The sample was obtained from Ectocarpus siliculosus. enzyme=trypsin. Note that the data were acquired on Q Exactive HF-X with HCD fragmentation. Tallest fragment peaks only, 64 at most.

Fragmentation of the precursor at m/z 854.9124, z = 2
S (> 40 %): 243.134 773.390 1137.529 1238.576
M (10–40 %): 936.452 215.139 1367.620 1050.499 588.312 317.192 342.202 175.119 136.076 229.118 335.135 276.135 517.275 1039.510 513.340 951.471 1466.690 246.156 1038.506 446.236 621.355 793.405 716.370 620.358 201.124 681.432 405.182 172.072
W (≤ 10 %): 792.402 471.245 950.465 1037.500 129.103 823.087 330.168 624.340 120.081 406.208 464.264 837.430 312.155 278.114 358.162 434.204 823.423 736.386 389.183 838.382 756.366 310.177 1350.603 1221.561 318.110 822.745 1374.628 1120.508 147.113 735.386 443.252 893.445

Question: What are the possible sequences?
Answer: IEVETSNYGQAAEAAR, very strong

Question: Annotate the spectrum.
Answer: [(136.08, "immonium Y"), (175.12, "y1"), (201.12, "internal EV-CO"), (215.14, "a2"), (229.12, "internal EV"), (243.13, "b2"), (246.16, "y2"), (278.11, "internal NY"), (312.16, "internal VET-H2O"), (317.19, "y3"), (330.17, "internal VET"), (335.14, "internal NYG"), (342.20, "b3"), (358.16, "internal EVE"), (443.25, "a4"), (446.24, "y4"), (471.25, "b4"), (517.28, "y5"), (588.31, "y6"), (716.37, "y7"), (756.37, "y8-NH3"), (773.39, "y8"), (936.45, "y9"), (1050.50, "y10"), (1120.51, "y11-NH3"), (1137.53, "y11"), (1221.56, "y12-NH3"), (1238.58, "y12"), (1350.60, "y13-NH3"), (1367.62, "y13"), (1374.63, "b13-H2O"), (1466.69, "y14")]

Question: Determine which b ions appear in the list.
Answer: b2, b3 and b4.

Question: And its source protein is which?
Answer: Nicotinate-nucleotide pyrophosphorylase [carboxylating] (Esi_0021_0093, D7FR60), residues 202 to 217.

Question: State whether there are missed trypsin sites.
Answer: No site was missed.